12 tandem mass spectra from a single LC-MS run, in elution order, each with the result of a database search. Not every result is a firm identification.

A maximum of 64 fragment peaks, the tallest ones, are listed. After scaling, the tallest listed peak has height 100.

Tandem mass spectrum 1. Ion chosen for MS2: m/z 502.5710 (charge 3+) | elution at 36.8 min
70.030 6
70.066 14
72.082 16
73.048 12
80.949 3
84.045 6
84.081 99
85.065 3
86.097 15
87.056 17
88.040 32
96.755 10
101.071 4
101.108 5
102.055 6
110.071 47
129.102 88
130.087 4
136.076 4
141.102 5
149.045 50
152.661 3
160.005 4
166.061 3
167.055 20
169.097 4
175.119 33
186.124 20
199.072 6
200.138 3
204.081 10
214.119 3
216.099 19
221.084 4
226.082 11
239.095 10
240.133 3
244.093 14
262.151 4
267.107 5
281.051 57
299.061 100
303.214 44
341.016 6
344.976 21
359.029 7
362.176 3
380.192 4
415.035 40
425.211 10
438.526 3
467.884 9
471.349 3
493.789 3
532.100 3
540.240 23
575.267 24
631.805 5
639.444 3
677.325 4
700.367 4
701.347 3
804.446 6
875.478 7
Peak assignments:
- y1 +R, 175.119
- y2 +S, 262.151
- y3 +Y, 425.211
- y4 +D, 540.240
- y9^2, 575.267
- y10^2 +L, 631.805
- b2 +NE, 244.093
- b2-H2O, 226.082
- a1, 87.056
- a2, 216.099
- int. ELH, 380.192
- E-H2O immonium, 84.045
- K-NH3 immonium, 84.081
- L/I immonium, 86.097
- D immonium, 88.040
- Q immonium, 101.071
- K immonium, 101.108
- E immonium, 102.055
- H immonium, 110.071
- Y immonium, 136.076
Possible peptides:
1. NELHESQKDYSR (99%)

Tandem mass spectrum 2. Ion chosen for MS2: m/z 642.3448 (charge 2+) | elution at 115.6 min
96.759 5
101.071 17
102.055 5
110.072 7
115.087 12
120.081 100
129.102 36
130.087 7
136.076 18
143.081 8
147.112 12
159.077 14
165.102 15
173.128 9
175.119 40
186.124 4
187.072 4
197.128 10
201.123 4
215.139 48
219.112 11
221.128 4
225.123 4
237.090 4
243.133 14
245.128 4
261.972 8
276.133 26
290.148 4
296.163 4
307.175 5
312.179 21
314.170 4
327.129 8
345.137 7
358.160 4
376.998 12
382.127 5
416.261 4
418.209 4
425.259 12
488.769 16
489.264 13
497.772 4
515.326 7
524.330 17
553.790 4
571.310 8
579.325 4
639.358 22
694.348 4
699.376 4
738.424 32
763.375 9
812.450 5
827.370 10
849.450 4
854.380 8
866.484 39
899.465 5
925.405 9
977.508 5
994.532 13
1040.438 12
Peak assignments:
- y1 +R, 175.119
- y2 +H, 312.179
- y3 +I, 425.259
- y4 +V, 524.330
- y5 +D, 639.358
- y6 +V, 738.424
- y7 +Q, 866.484
- y8 +Q, 994.532
- y8^2, 497.772
- y9^2 +F, 571.310
- b2 +AA, 143.081
- b3 +F, 290.148
- b4 +Q, 418.209
- y7-NH3, 849.450
- y8-NH3, 977.508
- y8-H2O^2, 488.769
- y8-NH3^2, 489.264
- a2, 115.087
- int. AF, 219.112
- int. FQ, 276.133
- int. VDV, 314.170
- Q immonium, 101.071
- H immonium, 110.072
- F immonium, 120.081
Possible peptides:
1. AAFQQVDVIHR (99%)

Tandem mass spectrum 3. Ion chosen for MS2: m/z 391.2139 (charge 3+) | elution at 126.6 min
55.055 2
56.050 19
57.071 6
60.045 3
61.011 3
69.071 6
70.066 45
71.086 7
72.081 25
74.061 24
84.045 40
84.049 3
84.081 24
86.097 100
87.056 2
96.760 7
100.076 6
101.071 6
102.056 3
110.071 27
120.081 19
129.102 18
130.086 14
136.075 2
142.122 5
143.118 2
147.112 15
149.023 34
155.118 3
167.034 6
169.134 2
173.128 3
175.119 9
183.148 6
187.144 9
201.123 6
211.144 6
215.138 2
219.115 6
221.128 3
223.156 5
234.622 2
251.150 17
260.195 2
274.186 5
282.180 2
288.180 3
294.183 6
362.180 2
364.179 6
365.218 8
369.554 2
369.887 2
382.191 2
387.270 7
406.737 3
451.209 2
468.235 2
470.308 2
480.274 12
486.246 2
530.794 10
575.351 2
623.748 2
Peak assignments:
- y1 +K, 147.112
- y1^2, 74.061
- y2 +F, 294.183
- y3 +A, 365.218
- y5 +PL, 575.351
- y5^2, 288.180
- b2 +HL, 251.150
- b3 +M, 382.191
- y1-H2O, 129.102
- y1-NH3, 130.086
- b3-H2O, 364.179
- b4-H2O, 451.209
- a2, 223.156
- int. PL-CO, 183.148
- int. PL, 211.144
- int. AF, 219.115
- int. PLA, 282.180
- S immonium, 60.045
- P immonium, 70.066
- Q-NH3 immonium, 84.045
- K-NH3 immonium, 84.081
- L/I immonium, 86.097
- Q immonium, 101.071
- H immonium, 110.071
- F immonium, 120.081
Possible peptides:
1. HLMSQPLAFK (99%)

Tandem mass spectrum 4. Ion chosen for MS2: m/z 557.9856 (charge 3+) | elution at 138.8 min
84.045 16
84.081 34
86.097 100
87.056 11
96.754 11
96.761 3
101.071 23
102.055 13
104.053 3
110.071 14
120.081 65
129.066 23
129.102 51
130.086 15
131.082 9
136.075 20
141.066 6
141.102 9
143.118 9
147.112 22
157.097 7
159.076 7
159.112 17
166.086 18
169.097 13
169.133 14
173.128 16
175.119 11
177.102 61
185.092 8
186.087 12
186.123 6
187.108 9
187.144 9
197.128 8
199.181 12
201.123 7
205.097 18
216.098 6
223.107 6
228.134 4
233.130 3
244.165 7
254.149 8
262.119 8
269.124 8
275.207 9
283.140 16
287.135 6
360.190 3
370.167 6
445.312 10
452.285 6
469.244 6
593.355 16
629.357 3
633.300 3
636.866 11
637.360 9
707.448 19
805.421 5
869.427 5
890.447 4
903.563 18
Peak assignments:
- y1 +K, 147.112
- y2 +K, 275.207
- y4 +GI, 445.312
- y6 +YV, 707.448
- y8 +PV, 903.563
- y8^2, 452.285
- y11^2 +PAN, 593.355
- y12^2 +S, 636.866
- b2 +AG, 129.066
- b3 +G, 186.087
- b4 +T, 287.135
- y1-H2O, 129.102
- y1-NH3, 130.086
- b4-H2O, 269.124
- b6-H2O, 469.244
- a2, 101.071
- int. GGT, 216.098
- int. PAN, 283.140
- int. PVY, 360.190
- K-NH3 immonium, 84.081
- L/I immonium, 86.097
- N immonium, 87.056
- Y immonium, 136.075
Possible peptides:
1. AGGTLSPANPVYVGIKK (99%)

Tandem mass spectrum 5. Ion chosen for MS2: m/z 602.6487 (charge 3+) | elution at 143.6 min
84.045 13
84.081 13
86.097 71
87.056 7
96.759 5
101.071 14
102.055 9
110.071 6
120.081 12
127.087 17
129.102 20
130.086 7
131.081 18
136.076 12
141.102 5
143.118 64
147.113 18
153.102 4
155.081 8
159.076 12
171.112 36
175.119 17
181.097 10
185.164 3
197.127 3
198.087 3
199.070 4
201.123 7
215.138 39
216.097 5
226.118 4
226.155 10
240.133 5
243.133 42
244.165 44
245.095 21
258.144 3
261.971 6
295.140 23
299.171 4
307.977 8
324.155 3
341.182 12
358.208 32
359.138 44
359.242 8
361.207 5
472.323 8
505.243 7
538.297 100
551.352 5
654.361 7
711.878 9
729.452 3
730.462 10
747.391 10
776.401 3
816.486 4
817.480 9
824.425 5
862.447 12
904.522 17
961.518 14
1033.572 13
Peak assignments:
- y1 +K, 147.113
- y2 +P, 244.165
- y5 +PPL, 551.352
- y12^2, 654.361
- y13^2 +D, 711.878
- y14^2 +A, 747.391
- y16^2 +GP, 824.425
- b2 +SA, 159.076
- b3 +G, 216.097
- y1-H2O, 129.102
- y1-NH3, 130.086
- y2-H2O, 226.155
- b3-H2O, 198.087
- b4-H2O, 295.140
- a2, 131.081
- int. AGP, 226.118
- K-NH3 immonium, 84.081
- L/I immonium, 86.097
- N immonium, 87.056
- F immonium, 120.081
Possible peptides:
1. SAGPADGARPNNFPPLPK (90%)

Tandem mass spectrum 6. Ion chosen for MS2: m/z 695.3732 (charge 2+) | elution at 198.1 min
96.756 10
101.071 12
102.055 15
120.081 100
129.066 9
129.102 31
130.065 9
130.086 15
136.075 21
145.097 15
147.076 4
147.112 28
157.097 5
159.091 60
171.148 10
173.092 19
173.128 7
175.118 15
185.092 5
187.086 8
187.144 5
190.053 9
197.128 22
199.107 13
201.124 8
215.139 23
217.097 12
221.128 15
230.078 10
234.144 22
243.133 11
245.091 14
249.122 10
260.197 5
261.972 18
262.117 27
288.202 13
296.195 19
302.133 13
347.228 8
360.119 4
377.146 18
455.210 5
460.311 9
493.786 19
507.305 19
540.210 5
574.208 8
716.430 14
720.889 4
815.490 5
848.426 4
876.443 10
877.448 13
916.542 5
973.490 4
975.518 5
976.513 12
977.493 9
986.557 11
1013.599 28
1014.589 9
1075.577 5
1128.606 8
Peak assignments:
- y1 +K, 147.112
- y2 +S, 234.144
- y3 +L, 347.228
- y4 +I, 460.311
- y6 +QQ, 716.430
- y7 +V, 815.490
- y8 +T, 916.542
- y9 +P, 1013.599
- y9^2, 507.305
- b2 +FN, 262.117
- b3 +D, 377.146
- y1-H2O, 129.102
- y1-NH3, 130.086
- b2-NH3, 245.091
- b3-NH3, 360.119
- Q immonium, 101.071
- F immonium, 120.081
Possible peptides:
1. FNDPTVQQILSK (99%)

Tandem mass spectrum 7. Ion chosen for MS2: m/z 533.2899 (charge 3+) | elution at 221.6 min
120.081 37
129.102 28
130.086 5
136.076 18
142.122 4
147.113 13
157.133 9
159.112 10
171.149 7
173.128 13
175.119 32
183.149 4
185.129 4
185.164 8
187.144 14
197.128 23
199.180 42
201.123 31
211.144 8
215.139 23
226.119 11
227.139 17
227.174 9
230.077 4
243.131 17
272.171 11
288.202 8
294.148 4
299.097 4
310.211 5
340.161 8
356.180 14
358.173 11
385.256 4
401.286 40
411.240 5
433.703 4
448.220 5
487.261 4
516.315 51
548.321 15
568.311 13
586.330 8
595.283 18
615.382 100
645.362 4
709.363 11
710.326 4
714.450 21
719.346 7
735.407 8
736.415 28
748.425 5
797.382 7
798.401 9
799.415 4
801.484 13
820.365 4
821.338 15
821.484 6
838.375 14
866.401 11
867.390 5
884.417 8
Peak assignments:
- y1 +R, 175.119
- y2 +L, 288.202
- y3 +L, 401.286
- y4 +D, 516.315
- y5 +V, 615.382
- y6 +V, 714.450
- y7 +S, 801.484
- b3 +NKD, 358.173
- b5 +PL, 568.311
- b7 +ND, 797.382
- b8 +S, 884.417
- b2-NH3, 226.119
- b3-H2O, 340.161
- b8-H2O, 866.401
- b8-NH3, 867.390
- b8-H2O^2, 433.703
Possible peptides:
1. NKDPLNDSVVDLLR (99%)

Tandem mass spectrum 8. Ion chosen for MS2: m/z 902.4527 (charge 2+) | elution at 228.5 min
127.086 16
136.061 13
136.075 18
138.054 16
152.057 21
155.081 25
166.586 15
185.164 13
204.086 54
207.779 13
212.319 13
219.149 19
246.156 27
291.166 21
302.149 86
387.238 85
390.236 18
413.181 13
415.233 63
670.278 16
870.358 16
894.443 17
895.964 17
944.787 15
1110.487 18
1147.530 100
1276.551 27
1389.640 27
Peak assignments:
- y3 +GSK, 291.166
- y4 +V, 390.236
- y11, 1147.530
- b2 +GP, 155.081
- b3 +F, 302.149
- b4 +I, 415.233
- a2, 127.086
- a4, 387.238
Possible peptides:
1. GPFIIEPNSGC[Carbamidomethyl]IEVGSK (90%)

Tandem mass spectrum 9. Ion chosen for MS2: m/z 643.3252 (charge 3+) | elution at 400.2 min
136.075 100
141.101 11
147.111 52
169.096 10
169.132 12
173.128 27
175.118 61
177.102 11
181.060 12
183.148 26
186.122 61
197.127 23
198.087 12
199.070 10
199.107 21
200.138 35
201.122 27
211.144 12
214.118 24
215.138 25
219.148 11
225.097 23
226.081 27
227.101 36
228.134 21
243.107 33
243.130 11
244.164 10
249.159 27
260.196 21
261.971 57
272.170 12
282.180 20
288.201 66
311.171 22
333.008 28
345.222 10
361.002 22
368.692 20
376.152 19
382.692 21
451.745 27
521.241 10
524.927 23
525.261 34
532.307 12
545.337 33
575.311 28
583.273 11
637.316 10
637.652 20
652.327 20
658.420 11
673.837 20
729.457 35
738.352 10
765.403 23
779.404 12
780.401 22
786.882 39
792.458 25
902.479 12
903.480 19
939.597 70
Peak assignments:
- y1 +K, 147.111
- y2 +I, 260.196
- y5 +NGT, 532.307
- y7 +FL, 792.458
- b3 +IM[Oxidation]D, 376.152
- y4-NH3^2, 201.122
- b2-CH4SO, 197.127
- prec-H2O^3, 637.316
- prec-H2O^3 iso1, 637.652
Possible peptides:
1. IM[Oxidation]DIENFEQFLNGTIK (90%)

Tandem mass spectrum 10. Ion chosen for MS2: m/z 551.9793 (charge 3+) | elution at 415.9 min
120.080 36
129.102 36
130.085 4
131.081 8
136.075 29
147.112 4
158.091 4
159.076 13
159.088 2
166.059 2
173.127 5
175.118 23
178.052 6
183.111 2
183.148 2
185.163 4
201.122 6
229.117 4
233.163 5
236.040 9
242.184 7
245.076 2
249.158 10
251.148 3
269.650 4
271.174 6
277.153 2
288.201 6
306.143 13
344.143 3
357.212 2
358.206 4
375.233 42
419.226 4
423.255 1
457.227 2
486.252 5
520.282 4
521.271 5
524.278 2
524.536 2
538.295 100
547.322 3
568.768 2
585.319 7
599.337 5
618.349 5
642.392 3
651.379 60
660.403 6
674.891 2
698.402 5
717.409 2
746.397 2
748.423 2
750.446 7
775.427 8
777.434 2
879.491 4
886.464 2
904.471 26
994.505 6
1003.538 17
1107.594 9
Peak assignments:
- y1 +R, 175.118
- y2 +L, 288.201
- y3 +S, 375.233
- y4 +Y, 538.295
- y4^2, 269.650
- y5 +L, 651.379
- y6 +V, 750.446
- y7 +E, 879.491
- y8 +D, 994.505
- y9 +L, 1107.594
- y10^2 +K, 618.349
- y11^2 +L, 674.891
- y12^2 +F, 748.423
- b2 +TG, 159.076
- b3 +F, 306.143
- b4 +L, 419.226
- b5 +K, 547.322
- b6 +L, 660.403
- b7 +D, 775.427
- b8 +E, 904.471
- b9 +V, 1003.538
- y1-NH3, 158.091
- y2-NH3, 271.174
- y3-NH3, 358.206
- y4-H2O, 520.282
- y4-NH3, 521.271
- b6-H2O, 642.392
- b8-H2O, 886.464
- a2, 131.081
- int. SL-CO, 173.127
- int. SL-H2O, 183.111
- int. SL, 201.122
- int. LD, 229.117
- int. LK, 242.184
- int. DE, 245.076
- int. LY-CO, 249.158
- int. LY, 277.153
- int. DEV, 344.143
- int. KLD, 357.212
- int. LDEV, 457.227
- int. KLDE, 486.252
- F immonium, 120.080
- Y immonium, 136.075
Possible peptides:
1. TGFLKLDEVLYSLR (99%)

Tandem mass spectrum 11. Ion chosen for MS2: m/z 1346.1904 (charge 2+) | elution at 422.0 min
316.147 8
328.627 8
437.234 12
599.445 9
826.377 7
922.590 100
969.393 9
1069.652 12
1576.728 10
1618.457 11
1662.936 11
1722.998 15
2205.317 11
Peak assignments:
- y5, 599.445
- y8 +PPE, 922.590
- y9 +F, 1069.652
- y15, 1722.998
- b3 +LSD, 316.147
- b8, 969.393
- int. PPEL, 437.234
Possible peptides:
1. LSDLM[Oxidation]DYDPSQDIIFPPELLLLK (60%)

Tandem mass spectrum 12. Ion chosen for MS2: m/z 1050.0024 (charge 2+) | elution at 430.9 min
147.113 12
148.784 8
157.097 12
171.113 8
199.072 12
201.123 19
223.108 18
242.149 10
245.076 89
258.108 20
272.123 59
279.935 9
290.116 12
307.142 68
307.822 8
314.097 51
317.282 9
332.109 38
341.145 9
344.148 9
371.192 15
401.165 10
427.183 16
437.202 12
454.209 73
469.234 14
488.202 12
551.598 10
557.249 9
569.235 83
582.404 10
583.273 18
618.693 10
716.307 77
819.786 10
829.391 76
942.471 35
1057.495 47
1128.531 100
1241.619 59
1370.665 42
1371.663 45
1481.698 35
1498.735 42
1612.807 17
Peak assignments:
- y1 +K, 147.113
- y2 +C[Carbamidomethyl], 307.142
- y3 +F, 454.209
- y4 +D, 569.235
- y5 +F, 716.307
- y6 +L, 829.391
- y7 +I, 942.471
- y8 +D, 1057.495
- y9 +A, 1128.531
- y10 +L, 1241.619
- y11 +E, 1370.665
- y12 +Q, 1498.735
- b2 +GV, 157.097
- b3 +D, 272.123
- b4 +E, 401.165
- b5 +S, 488.202
- y2-NH3, 290.116
- y12-NH3, 1481.698
- b6-H2O, 583.273
- int. SI, 201.123
- int. IQ, 242.149
- int. DE, 245.076
- int. QE, 258.108
- int. DES-H2O, 314.097
- int. DES, 332.109
- int. IQE, 371.192
- y11 iso1, 1371.663
Possible peptides:
1. GVDESIQELADILFDFC[Carbamidomethyl]K (99%)

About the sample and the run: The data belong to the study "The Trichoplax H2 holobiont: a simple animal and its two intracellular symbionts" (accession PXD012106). The material is from Trichoplax sp. H2. Sample conditions: material: whole animals. Proteins were subjected to digestion with trypsin. Note that the data were acquired on Q Exactive with HCD fragmentation.